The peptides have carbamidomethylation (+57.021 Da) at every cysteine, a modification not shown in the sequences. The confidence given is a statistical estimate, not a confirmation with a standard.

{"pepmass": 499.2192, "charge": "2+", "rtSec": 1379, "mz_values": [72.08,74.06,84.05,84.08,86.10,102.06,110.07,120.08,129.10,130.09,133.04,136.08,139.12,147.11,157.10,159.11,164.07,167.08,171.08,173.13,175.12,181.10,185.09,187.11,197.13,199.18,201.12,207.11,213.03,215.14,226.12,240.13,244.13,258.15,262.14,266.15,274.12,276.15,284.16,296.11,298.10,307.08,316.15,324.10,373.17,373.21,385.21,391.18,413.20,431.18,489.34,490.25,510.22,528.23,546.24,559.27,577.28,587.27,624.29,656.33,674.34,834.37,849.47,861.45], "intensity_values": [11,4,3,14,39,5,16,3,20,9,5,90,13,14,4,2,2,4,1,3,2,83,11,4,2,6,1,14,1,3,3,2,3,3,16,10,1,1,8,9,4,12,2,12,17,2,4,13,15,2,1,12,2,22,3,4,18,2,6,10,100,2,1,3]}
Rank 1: YCPSVEDK
Assignment confidence: 99%
PTMs: only the fixed ones
Elemental formula: C42H64N10O16S
Theoretical neutral mass: 996.4222 Da
Precursor error: +1.6 ppm
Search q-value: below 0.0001
Protein: tRNA uridine 5-carboxymethylaminomethyl modification enzyme MnmG (mnmG, A0A0B7H0N6)
Protein positions: 285-292
Neutral mass: 996.424 Da
Peak assignments:
674.34 y6+
136.08 imm(Y)
528.23 PSVED internal
129.10 y1-H2O+
577.28 y5+
373.17 y3-H2O+
262.14 y2+
413.20 PSVE internal
84.08 imm(K-NH3)
147.11 y1+
391.18 y3+
324.10 b2+
490.25 y4+
72.08 imm(V)
185.09 PS internal
266.15 PSV-H2O internal
656.33 y6-H2O+
296.11 a2+
130.09 y1-NH3+
284.16 PSV internal
133.04 imm(C(cam))
102.06 imm(E)
167.08 PS-H2O internal
187.11 SV internal
157.10 PS-CO internal
559.27 y5-H2O+
84.05 imm(E-H2O)
244.13 y2-H2O+
159.11 SV-CO internal
431.18 SVED internal
834.37 y7+
316.15 SVE internal

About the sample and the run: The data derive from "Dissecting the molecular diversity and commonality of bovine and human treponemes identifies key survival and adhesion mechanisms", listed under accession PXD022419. Conditions of this sample: organism: Treponema phagedenis; material: cell pellet. The protein sample was treated with trypsin for digestion. Measurements were performed with Q Exactive as the instrument.